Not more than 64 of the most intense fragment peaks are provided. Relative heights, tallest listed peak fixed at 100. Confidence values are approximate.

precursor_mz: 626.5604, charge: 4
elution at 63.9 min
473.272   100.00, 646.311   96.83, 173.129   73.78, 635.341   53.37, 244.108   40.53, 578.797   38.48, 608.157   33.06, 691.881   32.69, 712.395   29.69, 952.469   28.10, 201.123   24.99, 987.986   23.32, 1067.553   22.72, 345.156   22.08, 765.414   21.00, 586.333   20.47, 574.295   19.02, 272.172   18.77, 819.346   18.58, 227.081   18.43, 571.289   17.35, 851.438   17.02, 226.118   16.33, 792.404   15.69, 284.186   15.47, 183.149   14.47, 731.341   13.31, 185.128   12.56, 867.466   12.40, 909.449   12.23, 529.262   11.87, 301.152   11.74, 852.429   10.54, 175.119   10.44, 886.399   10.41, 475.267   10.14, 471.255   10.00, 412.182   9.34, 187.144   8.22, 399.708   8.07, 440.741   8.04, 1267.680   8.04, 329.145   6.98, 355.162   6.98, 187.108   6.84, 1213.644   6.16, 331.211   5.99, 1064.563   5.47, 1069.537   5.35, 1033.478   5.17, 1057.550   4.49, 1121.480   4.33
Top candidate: SLGGDVASDGDFLIFEGNRYSRK (confidence 90%)
Formula: C109H167N31O37 | Theoretical neutral mass: 2502.2139 Da | Mass error: -0.6 ppm | Bonds covered: 9 of 22 | Protein match: Transcription elongation factor SPT5 (Supt5h, O55201) | Protein positions: 345-367 | Species: Mus musculus | Observed mass: 2502.212 Da
Ion assignments: 440.741 is y_7^2; 578.797 is y_9^2; 635.341 is y_10^2; 691.881 is y_11^2; 765.414 is y_12^2; 851.438 is y_14^2; 952.469 is y_16^2; 987.986 is y_17^2; 201.123 is b_2; 529.262 is b_6; 1121.480 is b_12; 412.182 is b_5-18; 173.129 is a_2; 329.145 is GGDV internal

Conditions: The sample derives from Mus musculus. Experimental condition: material: nuclear extract; extract: GFP-trap immunoprecipitate. Digested with trypsin. The instrument was Q Exactive HF-X, and the fragmentation method was HCD.